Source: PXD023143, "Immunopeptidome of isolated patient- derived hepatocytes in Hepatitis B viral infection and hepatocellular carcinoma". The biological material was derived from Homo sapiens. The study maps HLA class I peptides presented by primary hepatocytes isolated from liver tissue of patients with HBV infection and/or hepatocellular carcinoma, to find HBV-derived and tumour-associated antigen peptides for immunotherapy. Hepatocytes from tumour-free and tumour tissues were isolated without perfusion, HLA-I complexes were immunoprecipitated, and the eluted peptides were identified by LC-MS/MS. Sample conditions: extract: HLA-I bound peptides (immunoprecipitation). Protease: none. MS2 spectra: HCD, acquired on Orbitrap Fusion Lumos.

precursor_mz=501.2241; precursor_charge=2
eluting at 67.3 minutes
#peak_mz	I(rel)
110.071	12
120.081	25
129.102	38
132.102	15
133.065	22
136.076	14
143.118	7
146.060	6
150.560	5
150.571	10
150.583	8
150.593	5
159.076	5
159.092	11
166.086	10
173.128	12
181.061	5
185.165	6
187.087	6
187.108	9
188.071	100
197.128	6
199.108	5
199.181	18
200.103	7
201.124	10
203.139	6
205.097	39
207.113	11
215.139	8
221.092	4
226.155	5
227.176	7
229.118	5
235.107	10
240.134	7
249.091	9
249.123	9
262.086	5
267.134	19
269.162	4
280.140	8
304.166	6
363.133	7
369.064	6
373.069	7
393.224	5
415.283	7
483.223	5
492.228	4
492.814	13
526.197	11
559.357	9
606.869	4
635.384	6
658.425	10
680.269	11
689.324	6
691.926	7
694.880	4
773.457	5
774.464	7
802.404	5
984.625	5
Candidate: M[Oxidation]TNYATVW
Confidence in the match: 0.99
Chemical formula: C45H64N10O14S; Calculated monoisotopic mass: 1000.4324 Da; Precursor error: +1.2 ppm; Bond coverage: 5 of 7; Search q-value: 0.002; Source protein: ATP-dependent RNA helicase A (DHX9, Q08211); Residues: 745-752; Organism: Homo sapiens; Neutral mass: 1000.434 Da
Labelled peaks: 136.08 [Y immonium], 159.09 [W immonium], 187.09 [y1-H2O], 205.10 [y1], 221.09 [a2], 249.09 [b2], 304.17 [y2], 363.13 [b3], 526.20 [b4], 680.27 [b6-H2O]